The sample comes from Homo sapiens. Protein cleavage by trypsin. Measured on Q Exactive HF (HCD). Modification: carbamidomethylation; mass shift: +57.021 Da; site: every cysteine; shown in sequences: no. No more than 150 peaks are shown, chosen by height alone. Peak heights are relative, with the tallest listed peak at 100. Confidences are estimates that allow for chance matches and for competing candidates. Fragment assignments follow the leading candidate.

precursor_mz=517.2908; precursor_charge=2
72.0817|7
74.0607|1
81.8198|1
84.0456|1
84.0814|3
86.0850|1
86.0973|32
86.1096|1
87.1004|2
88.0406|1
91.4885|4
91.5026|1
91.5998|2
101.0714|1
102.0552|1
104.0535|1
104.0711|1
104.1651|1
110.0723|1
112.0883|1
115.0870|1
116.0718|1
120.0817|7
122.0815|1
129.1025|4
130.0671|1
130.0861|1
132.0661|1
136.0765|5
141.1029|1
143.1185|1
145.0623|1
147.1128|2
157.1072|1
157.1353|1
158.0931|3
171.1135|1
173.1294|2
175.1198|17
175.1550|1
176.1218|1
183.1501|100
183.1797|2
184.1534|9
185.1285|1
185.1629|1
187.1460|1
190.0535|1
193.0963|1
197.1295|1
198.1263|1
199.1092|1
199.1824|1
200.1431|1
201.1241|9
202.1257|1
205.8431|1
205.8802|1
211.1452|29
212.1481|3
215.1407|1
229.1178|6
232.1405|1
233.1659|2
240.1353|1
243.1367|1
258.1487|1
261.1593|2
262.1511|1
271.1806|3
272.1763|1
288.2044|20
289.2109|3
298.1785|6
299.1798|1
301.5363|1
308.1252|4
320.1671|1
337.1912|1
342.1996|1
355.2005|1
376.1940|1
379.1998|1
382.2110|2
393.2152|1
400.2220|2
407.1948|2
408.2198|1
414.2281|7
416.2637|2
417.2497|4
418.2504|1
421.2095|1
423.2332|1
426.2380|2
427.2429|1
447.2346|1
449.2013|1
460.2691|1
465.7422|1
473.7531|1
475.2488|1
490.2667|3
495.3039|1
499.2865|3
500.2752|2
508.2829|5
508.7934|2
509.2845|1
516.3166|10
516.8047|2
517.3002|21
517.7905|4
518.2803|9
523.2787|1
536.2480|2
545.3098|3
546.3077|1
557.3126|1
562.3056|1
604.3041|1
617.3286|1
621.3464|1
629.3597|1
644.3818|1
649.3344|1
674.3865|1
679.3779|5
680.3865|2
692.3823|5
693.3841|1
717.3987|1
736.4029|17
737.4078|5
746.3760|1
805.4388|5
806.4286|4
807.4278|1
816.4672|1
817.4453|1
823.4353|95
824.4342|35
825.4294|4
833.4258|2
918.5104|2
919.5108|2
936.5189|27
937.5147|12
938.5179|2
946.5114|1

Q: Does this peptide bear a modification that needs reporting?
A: Negative.

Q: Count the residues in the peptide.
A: Residues: 9.

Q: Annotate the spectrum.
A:
  175.12 y1 +R
  288.20 y2 +L
  417.25 y3 +E
  679.38 y5 +YV
  736.40 y6 +G
  823.44 y7 +S
  936.52 y8 +L
  211.15 b2 +PL
  298.18 b3 +S
  355.20 b4 +G
  617.33 b6 +YV
  746.38 b7 +E
  158.09 y1-NH3
  271.18 y2-NH3
  400.22 y3-NH3
  499.29 y4-NH3
  918.51 y8-H2O
  337.19 b4-H2O
  183.15 a2
  508.28 prec-H2O++
  145.06 SG internal
  173.13 LS-CO internal
  201.12 LS internal
  215.14 EL-CO internal
  229.12 VE internal
  240.14 LSG-H2O internal
  243.14 EL internal
  258.15 LSG internal
  308.13 SGY internal
  407.19 SGYV internal
  421.21 LSGY internal
  72.08 imm V
  84.05 imm E-H2O
  86.10 imm L/I
  102.06 imm E
  112.09 imm R-NH3
  136.08 imm Y
  87.10 imm L/I M+1
  176.12 y1 M+1
  184.15 a2 M+1
  202.13 LS internal M+1
  212.15 b2 M+1
  289.21 y2 M+1
  299.18 b3 M+1
  418.25 y3 M+1
  680.39 y5 M+1
  737.41 y6 M+1
  824.43 y7 M+1
  919.51 y8-H2O M+1
  937.51 y8 M+1
  938.52 y8 M+2

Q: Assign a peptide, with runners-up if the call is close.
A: PLSGYVELR
Chance of being right: 0.99
Competing matches: none

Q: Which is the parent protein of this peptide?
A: NADH dehydrogenase [ubiquinone] iron-sulfur protein 3, mitochondrial (NDUFS3, O75489), residues 203 to 211.

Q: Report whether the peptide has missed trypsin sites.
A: No.

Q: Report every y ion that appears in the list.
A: y1, y2, y3, y5, y6, y7 and y8.

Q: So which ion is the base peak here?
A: For m/z 183.1501, the assignment is a2: the first 2 residues (PL), charge 1+, minus CO.